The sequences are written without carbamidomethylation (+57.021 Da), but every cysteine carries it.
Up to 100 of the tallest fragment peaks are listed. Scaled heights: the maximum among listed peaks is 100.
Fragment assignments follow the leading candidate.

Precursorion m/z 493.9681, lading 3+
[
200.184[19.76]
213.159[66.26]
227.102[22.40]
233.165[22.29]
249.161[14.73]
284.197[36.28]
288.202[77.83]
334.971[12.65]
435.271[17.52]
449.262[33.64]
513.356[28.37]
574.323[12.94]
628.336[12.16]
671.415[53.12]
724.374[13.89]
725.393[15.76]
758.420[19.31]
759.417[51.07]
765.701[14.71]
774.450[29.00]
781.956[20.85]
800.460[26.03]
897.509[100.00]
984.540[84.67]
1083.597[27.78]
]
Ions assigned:
mz,ion
897.509,y_8
984.540,y_9
213.159,b_2
671.415,y_6
284.197,b_3
449.262,y_8^2+
513.356,y_4
1083.597,y_10
800.460,y_7
227.102,internal PE
Top hit: VIAIVSPESAPIKR - 99%
PTMs: none
Molecular formula: C67H118N18O19
Monoisotopic mass: 1478.8821 Da
Error: +0.3 ppm
Intensity explained: 57%
Backbone bonds with an ion: 8 of 13
Precursor neutral mass: 1478.882 Da

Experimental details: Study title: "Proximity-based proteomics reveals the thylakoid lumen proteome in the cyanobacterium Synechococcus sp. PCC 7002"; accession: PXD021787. The study's record names Synechococcus sp. and Picosynechococcus sp. PCC 7002. Sample conditions: strain: PCC 7002; material: cells; medium: A+ medium, 37 °C, continuous light; treatment: biotin-phenol 2.5 mM 30 min then H2O2 10 mM 1 min (APEX2 labelling); extract: streptavidin enrichment of biotinylated proteins, on-bead trypsin digest. Enzyme used for proteolysis: trypsin. Spectra from Q Exactive HF-X. Note that fragments of known charge are reported as if singly charged.